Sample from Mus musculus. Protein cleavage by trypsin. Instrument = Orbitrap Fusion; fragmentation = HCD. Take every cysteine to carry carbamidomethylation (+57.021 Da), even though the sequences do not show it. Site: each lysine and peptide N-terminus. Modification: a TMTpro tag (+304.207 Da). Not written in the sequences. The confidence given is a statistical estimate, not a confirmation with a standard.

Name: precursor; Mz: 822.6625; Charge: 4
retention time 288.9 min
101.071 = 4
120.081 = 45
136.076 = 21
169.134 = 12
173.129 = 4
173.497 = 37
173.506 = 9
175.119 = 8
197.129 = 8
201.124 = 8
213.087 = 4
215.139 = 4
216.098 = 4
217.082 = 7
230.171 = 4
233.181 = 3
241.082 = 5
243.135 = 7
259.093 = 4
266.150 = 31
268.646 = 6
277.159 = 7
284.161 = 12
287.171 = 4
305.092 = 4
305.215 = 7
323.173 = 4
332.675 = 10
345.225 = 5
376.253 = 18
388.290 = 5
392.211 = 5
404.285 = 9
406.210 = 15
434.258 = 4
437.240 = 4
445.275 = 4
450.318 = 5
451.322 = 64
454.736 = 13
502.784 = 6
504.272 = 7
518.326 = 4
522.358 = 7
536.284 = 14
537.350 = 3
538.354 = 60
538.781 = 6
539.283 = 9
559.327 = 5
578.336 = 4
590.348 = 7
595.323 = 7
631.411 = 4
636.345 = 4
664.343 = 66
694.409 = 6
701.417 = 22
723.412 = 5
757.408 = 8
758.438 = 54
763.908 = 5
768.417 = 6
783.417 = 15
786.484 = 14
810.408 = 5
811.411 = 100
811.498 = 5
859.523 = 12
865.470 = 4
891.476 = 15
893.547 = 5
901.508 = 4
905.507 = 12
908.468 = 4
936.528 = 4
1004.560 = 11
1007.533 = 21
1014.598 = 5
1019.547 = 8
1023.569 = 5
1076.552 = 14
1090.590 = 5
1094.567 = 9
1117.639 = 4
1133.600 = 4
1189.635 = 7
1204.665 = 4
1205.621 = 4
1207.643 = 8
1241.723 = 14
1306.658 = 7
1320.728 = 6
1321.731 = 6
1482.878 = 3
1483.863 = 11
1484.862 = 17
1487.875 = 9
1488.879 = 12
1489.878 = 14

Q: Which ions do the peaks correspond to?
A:
ion	m/z
y1	451.32
y2	538.35
y3	701.42
y4	758.44
y5	905.51
y6	1019.55
y7	1090.59
y8	1205.62
y9	1306.66
b1	376.25
b2	536.28
b3	664.34
b4	811.41
b5	908.47
b6	1007.53
b7	1094.57
b8	1207.64
b9	1320.73
b7-H2O	1076.55
b8-H2O	1189.64
a3	636.35
a4	783.42
int. PV-CO	169.13
int. SL-CO	173.13
int. PV	197.13
int. SL	201.12
int. LE-CO	215.14
int. TD	217.08
int. EE-H2O	241.08
int. LE	243.14
int. EE	259.09
int. PVS-H2O	266.15
int. PVS	284.16
int. CSG	305.09
imm(Q)	101.07
imm(F)	120.08
imm(Y)	136.08
tag ion	305.22
b9 isotope	1321.73

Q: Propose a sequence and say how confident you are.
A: ACQFPVSLLEECSGVTDANFGYSK (prob. 99%)